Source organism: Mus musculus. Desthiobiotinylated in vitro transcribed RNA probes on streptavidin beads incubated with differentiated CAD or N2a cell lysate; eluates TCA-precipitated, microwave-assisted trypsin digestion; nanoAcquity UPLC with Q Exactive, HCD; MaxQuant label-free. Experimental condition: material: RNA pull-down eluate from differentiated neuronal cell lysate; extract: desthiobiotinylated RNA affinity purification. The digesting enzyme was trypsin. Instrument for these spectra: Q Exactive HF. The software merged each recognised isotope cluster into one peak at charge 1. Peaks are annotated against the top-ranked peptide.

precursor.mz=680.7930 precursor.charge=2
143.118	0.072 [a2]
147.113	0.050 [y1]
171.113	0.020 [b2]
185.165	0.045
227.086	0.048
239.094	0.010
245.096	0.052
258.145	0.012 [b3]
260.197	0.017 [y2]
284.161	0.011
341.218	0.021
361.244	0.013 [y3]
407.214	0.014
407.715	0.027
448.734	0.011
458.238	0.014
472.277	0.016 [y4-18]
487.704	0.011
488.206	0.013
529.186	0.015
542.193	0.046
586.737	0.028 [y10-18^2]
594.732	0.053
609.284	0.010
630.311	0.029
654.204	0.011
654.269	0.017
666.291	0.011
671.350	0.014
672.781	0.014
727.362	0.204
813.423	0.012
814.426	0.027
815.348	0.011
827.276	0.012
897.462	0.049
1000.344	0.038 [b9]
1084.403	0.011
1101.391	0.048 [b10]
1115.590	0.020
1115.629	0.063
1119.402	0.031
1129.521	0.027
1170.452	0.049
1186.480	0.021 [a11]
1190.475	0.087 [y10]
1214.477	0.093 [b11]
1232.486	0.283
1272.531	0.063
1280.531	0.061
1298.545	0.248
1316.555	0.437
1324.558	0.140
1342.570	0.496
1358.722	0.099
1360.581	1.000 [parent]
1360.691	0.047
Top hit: GLSEDTTEETLK + a calcium ion in place of two protons (+37.947 Da) (site open)
Chance of being right: 40%
Other candidates: n/a
Measured neutral mass: 1359.571 Da